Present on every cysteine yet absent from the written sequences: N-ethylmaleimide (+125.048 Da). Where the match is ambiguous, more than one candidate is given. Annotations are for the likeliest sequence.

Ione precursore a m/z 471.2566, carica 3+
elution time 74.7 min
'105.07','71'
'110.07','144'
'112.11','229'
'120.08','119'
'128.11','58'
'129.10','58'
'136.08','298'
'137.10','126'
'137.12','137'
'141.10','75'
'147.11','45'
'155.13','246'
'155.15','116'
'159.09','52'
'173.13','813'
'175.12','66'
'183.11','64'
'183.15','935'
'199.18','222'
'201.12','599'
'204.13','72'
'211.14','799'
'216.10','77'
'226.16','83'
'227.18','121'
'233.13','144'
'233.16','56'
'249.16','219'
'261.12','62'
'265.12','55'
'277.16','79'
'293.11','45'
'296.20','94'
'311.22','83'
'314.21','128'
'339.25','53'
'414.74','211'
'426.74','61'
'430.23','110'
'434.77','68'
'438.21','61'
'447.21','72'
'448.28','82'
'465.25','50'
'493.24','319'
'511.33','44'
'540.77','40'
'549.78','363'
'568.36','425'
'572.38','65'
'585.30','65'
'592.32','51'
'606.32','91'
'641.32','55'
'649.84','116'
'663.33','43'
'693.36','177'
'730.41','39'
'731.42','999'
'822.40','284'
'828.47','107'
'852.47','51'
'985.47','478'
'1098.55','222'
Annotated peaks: 155.13 -> y1, 311.22 -> y3, 448.28 -> y4, 693.36 -> y6, 822.40 -> y7, 985.47 -> y8, 493.24 -> y8++, 1098.55 -> y9, 549.78 -> y9++, 606.32 -> y10++, 649.84 -> y11++, 201.12 -> b2, 314.21 -> b3, 137.12 -> y1-H2O, 540.77 -> y9-H2O++, 641.32 -> y11-NH3++, 183.11 -> b2-H2O, 296.20 -> b3-H2O, 173.13 -> a2, 465.25 -> precursor-H2O+++, 199.18 -> internal IL-CO, 227.18 -> internal IL, 249.16 -> internal LY-CO, 265.12 -> internal YE-CO, 277.16 -> internal LY, 293.11 -> internal YE, 110.07 -> immonium H, 136.08 -> immonium Y
Best candidate: ISILYENMHGVK(+8.01)
Confidence in the match: secure
Modifications: a heavy SILAC label on K12
Share of listed intensity explained: 49%
Bond coverage: 9 of 11
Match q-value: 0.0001
Precursor neutral mass: 1410.748 Da
Order not shown by the fragments: N7-M8, G10-V11

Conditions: Taxonomy: Drosophila melanogaster. The sample: strain: S2R+; material: cells; silac mix: Hakai knockdown (heavy) vs lacZ control knockdown (light), forward. Protease: trypsin. How were the spectra acquired? On Q Exactive Plus, using HCD.